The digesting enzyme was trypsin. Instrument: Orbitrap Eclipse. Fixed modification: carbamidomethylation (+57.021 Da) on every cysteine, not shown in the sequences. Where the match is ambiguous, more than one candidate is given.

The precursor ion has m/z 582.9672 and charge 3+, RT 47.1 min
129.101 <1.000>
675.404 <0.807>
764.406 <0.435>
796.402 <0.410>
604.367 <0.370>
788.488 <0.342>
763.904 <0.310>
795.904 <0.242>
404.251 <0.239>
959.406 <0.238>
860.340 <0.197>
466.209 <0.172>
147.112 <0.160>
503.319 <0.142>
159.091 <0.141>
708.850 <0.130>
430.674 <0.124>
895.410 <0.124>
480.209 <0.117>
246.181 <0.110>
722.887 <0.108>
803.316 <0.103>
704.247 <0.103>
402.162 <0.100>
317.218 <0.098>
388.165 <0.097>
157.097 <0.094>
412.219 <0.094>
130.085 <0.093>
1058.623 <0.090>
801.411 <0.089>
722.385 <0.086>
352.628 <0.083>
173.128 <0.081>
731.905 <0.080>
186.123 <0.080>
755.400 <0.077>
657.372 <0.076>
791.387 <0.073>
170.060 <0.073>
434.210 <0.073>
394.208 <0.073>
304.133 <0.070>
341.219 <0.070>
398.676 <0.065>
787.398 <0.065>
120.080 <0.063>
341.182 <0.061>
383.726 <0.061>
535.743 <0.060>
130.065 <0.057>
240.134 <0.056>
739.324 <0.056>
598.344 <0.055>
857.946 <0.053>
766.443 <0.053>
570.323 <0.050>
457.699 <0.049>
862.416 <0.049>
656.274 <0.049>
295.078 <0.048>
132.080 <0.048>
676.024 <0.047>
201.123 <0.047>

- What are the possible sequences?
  {"GVM[Oxidation]M[Oxidation]THGNVLATVSAVK": "near certain"}

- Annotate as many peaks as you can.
    129.101 a2
  130.085 y1-NH3
  147.112 y1
  157.097 b2
  173.128 int(TV-CO)
  201.123 int(TV)
  240.134 b3-CH4SO
  246.181 y2
  295.078 int(M[Oxidation]M[Oxidation])
  304.133 b3
  317.218 y3
  404.251 y4
  430.674 b8^2
  480.209 b9^2
  503.319 y5
  598.344 y12^2
  604.367 y6
  675.404 y7
  722.385 y14^2
  722.887 y14^2 13C
  763.904 y15-CH4SO^2
  764.406 y15-CH4SO^2 13C
  788.488 y8
  795.904 y15^2
  796.402 y15^2 13C
  860.340 b8
  895.410 b9-CH4SO
  959.406 b9
  1058.623 y11

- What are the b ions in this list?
  b2, b3, b8 and b9.

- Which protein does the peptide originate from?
  Long chain acyl-CoA synthetase 9 (KIW84_061175, A0A9D5A3T3, Pisum sativum), residues 264 to 280.

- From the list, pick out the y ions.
  y1, y2, y3, y4, y5, y6, y7, y8, y11, y12, y14 and y15.